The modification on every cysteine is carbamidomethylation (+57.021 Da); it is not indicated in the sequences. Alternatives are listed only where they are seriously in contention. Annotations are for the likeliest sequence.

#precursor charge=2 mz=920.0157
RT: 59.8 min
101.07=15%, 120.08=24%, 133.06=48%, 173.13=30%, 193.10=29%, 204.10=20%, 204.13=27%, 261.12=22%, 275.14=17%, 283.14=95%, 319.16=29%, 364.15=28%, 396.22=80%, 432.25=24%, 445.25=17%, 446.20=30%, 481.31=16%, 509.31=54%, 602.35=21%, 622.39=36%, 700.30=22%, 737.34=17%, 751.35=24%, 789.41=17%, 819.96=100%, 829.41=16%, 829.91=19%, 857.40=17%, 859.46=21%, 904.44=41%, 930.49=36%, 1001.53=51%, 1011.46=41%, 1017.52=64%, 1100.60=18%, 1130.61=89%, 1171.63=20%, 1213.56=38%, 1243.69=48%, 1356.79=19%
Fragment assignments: 789.41 y7, 904.44 y8, 1017.52 y9, 1130.61 y10, 1243.69 y11, 1356.79 y12, 819.96 y15++, 173.13 a2, 283.14 internal-PGQ, 396.22 internal-IPGQ, 509.31 internal-PGQLI, 622.39 internal-PGQLII, 101.07 immonium Q
Likeliest peptide: SIPGQLIIIDEAQNLSK (90%)
Monoisotopic mass: 1838.0149 Da | Cleavages seen: 7 of 16 | Order taken from the database: S1-I2, P3-Q5, E11-K17

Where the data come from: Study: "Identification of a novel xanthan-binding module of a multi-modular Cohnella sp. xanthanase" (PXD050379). Source species: Cohnella sp. Sample conditions: strain: 56 VKM B-36720; genome: JAZDQE000000000; material: culture supernatant (secretome); extract: in-gel tryptic digest. Enzyme: trypsin. The spectra come from Q Exactive HF, and fragmentation was by HCD.